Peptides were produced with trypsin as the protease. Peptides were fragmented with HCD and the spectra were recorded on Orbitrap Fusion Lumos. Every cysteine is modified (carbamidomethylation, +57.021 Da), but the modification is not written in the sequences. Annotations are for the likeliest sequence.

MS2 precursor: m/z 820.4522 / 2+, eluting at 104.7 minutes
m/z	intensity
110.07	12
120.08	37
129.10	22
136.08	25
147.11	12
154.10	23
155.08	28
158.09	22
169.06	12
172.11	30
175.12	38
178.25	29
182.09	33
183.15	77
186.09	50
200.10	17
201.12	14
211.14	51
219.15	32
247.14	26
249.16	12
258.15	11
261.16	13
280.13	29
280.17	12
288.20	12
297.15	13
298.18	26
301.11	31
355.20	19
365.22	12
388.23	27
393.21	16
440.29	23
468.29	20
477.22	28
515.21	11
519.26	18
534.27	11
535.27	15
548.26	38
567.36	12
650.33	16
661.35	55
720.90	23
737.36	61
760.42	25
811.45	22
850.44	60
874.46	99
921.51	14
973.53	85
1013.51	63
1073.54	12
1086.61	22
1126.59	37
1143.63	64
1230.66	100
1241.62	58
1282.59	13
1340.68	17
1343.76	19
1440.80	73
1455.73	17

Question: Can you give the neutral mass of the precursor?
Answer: By the relation M = (m/z − 1.00728) × 2, M is 1638.890 Da.

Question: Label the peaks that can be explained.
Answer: 175.12 -> y1 +R, 477.22 -> y4 +GNM, 548.26 -> y5 +A, 661.35 -> y6 +L, 760.42 -> y7 +V, 874.46 -> y8 +N, 973.53 -> y9 +V, 1086.61 -> y10 +L, 1143.63 -> y11 +G, 1230.66 -> y12 +S, 1343.76 -> y13 +L, 1440.80 -> y14 +P, 720.90 -> y14(2+), 200.10 -> b2 +QA, 297.15 -> b3 +P, 158.09 -> y1-17, 182.09 -> b2-18, 280.13 -> b3-17, 393.21 -> b4-17, 172.11 -> a2, 811.45 -> prec-18(2+), 183.15 -> int PL-28, 201.12 -> int LS, 211.14 -> int PL, 258.15 -> int LSG, 280.17 -> int PLS-18, 298.18 -> int PLS, 355.20 -> int PLSG

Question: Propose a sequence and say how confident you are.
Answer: QAPLSGLVNVLAGNMR (almost certain)

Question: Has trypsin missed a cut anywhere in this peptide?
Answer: No, none.

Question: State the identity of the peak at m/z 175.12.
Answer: Peak at m/z 175.12, assigned y1: the last residue (R), charge 1+.

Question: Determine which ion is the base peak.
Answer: m/z 1230.66 is y12: the last 12 residues (SGLVNVLAGNMR), charge 1+.